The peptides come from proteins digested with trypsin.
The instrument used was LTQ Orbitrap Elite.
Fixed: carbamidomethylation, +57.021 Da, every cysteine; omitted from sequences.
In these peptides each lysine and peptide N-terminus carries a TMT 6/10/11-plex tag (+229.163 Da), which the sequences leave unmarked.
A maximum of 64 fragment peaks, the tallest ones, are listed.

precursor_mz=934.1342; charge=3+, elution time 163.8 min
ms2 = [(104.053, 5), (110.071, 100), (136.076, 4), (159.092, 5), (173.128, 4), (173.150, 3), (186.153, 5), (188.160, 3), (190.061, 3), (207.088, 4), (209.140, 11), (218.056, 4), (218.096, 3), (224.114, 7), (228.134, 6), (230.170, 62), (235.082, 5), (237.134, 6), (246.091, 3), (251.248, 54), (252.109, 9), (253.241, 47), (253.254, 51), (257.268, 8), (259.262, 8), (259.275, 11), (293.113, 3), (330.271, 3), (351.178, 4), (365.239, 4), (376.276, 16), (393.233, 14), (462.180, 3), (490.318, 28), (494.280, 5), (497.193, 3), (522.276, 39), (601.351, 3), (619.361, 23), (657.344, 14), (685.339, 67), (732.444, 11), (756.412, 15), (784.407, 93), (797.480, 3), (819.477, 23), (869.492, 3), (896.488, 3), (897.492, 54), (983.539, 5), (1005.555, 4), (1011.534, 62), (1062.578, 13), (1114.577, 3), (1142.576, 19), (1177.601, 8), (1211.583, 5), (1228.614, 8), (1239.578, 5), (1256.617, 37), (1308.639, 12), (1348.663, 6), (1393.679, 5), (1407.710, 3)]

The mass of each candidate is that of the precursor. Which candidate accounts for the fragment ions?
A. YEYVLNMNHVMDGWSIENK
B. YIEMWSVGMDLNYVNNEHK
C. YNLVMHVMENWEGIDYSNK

(A)
Count of matched b and y ions: 19 for A, 3 for B and 3 for C.

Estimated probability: 0.99
Annotation: Imm-H = 110.071; b4 = 784.407; b3 = 685.339; b6 = 1011.534; whole tag = 230.170; b5 = 897.492; b2 = 522.276; b8 = 1256.617; y2 = 490.318; y3 = 619.361; y5 = 819.477; b7 = 1142.576; y1 = 376.276; a4 = 756.412; b1 = 393.233; a3 = 657.344; y7 = 1062.578; y9 = 1308.639; HV-CO internal = 209.140; y4 = 732.444; NH internal = 252.109; a8 = 1228.614; y8 = 1177.601; NH-CO internal = 224.114; HV internal = 237.134; LN internal = 228.134; Imm-M = 104.053; a6 = 983.539; Imm-W = 159.092; b9 = 1393.679; a2 = 494.280; Imm-Y = 136.076; a1 = 365.239; y6 = 1005.555; NHV internal = 351.178; y3-H2O = 601.351; NM internal = 246.091; y10 = 1407.710; NM-CO internal = 218.096; a5 = 869.492; a7 = 1114.577; NMNH internal = 497.193; EY internal = 293.113